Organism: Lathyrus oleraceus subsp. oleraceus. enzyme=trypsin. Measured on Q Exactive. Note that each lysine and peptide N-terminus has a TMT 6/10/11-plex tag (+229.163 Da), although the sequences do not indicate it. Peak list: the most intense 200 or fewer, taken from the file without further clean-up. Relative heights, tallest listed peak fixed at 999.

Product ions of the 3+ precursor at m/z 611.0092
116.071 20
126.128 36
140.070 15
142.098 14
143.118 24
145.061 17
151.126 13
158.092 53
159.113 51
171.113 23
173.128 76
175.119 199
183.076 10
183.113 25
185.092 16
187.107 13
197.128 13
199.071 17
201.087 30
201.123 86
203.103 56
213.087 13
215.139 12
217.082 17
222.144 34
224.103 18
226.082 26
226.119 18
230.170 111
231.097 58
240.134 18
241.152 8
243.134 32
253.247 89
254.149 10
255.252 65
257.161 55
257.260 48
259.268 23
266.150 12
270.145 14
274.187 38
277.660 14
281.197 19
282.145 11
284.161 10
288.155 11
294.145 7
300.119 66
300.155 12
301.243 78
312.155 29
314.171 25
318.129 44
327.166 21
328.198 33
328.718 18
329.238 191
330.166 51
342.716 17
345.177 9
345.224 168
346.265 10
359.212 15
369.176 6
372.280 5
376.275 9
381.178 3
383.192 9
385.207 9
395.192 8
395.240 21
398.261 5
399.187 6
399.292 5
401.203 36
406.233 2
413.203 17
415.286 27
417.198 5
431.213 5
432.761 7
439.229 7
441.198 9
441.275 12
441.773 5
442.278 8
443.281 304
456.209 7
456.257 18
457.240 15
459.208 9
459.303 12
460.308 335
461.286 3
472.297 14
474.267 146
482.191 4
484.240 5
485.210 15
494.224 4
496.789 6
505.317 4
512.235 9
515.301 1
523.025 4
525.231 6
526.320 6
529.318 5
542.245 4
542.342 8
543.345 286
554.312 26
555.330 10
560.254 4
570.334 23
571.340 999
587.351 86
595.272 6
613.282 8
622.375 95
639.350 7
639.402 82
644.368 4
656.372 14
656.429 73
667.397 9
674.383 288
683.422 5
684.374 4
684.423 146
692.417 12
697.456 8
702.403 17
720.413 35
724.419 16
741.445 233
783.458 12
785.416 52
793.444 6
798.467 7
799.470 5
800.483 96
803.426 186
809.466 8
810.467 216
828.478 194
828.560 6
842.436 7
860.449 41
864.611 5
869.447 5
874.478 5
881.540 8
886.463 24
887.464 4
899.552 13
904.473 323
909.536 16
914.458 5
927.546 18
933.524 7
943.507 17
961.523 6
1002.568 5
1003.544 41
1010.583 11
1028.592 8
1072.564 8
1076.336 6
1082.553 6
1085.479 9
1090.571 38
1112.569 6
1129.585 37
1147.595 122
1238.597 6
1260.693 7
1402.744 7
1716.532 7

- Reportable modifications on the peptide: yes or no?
  None.

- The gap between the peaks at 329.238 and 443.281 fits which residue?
  For a gap of 114.043, the match is asparagine (N), with residue mass 114.043.

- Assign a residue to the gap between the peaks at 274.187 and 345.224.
  Gap of 71.037 observed, consistent with residue mass 71.037 for alanine (A).

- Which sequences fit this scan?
  1) VNQIGSVTESIEAVR [0.99]

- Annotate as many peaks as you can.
  126.128 tag reporter, 143.118 IG-CO internal, 145.061 GS internal, 158.092 y1-NH3, 159.113 SV-CO internal, 171.113 IG internal, 173.128 VT-CO internal, 175.119 y1, 183.076 EA-H2O internal, 183.113 VT-H2O internal, 187.107 SV internal, 199.071 ES-H2O internal, 201.087 EA internal, 201.123 VT internal, 203.103 TE-CO internal, 213.087 TE-H2O internal, 215.139 IE-CO internal, 217.082 ES internal, 230.170 tag ion, 231.097 TE internal, 243.134 IE internal, 257.161 y2-NH3, 270.145 SVT-H2O internal, 274.187 y2, 282.145 EAV-H2O internal, 288.155 SVT internal, 300.119 TES-H2O internal, 300.155 EAV internal, 301.243 a1, 312.155 VTE-H2O internal, 314.171 IEA internal, 318.129 TES internal, 328.198 y3-NH3, 329.238 b1, 330.166 VTE internal, 345.177 GSVT internal, 345.224 y3, 401.203 SIEA internal, 415.286 a2, 417.198 SVTE internal, 431.213 TESI internal, 443.281 b2, 456.257 y4-H2O, 457.240 y4-NH3, 459.208 ESIE internal, 474.267 y4, 543.345 a3, 554.312 b3-NH3, 571.340 b3, 587.351 y5, 656.372 y6-H2O, 656.429 a4, 667.397 b4-NH3, 674.383 y6, 684.423 b4, 724.419 b5-NH3, 741.445 b5, 785.416 y7-H2O, 800.483 a6, 803.426 y7, 810.467 b6-H2O, 828.478 b6, 886.463 y8-H2O, 887.464 y8-H2O isotope, 899.552 a7, 904.473 y8, 909.536 b7-H2O, 927.546 b7, 1003.544 y9, 1010.583 b8-H2O, 1028.592 b8, 1072.564 y10-H2O, 1090.571 y10, 1129.585 y11-H2O, 1147.595 y11

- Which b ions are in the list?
  b1, b2, b3, b4, b5, b6, b7 and b8.

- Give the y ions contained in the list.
  y1, y2, y3, y4, y5, y6, y7, y8, y9, y10 and y11.

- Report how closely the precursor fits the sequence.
  Calc. m/z 611.0089, error +0.4 ppm.

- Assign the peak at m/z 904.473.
  m/z 904.473 is y8: the last 8 residues (TESIEAVR), charge 1+.